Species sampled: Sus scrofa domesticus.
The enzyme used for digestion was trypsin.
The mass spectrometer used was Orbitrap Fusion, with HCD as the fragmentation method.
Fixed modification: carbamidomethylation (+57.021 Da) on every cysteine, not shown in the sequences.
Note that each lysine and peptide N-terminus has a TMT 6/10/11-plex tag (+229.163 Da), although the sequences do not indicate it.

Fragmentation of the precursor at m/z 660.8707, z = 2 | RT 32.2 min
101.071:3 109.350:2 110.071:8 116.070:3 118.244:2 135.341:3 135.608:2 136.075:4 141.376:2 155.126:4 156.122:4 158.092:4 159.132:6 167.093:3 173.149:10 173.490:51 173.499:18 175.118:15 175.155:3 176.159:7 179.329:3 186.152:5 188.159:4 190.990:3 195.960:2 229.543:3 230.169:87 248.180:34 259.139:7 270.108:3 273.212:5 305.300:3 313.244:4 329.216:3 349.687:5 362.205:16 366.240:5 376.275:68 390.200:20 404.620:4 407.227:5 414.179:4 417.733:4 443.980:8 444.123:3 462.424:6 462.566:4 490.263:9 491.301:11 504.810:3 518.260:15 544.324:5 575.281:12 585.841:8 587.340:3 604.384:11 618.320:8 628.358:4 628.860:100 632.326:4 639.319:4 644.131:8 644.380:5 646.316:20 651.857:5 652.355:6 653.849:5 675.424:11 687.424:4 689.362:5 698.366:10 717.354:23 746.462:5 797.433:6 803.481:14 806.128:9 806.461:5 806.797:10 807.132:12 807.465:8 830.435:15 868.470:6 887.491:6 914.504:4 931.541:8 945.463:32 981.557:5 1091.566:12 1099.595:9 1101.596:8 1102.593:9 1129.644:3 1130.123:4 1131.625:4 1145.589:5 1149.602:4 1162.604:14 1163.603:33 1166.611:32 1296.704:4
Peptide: CQGAALDK (prob. 99%)
Mods: only the fixed ones
Theoretical neutral mass: 1319.7273 Da
Mass error: -0.4 ppm
Intensity explained: 39%
Cleavages seen: 7 of 7
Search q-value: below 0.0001
Precursor neutral mass: 1319.727 Da
Interpreted peaks: immonium Q 101.071; cleaved tag 230.169; a1 362.205; y1 376.275; b1 390.200; a2 490.263; y2 491.301; b2 518.260; b3 575.281; y3 604.384; a4 618.320; b4 646.316; precursor-H2O++ 651.857; precursor-NH3++ 652.355; y4 675.424; a5 689.362; b5 717.354; y5 746.462; y6 803.481; b6 830.435; y7-NH3 914.504; y7 931.541; b7 945.463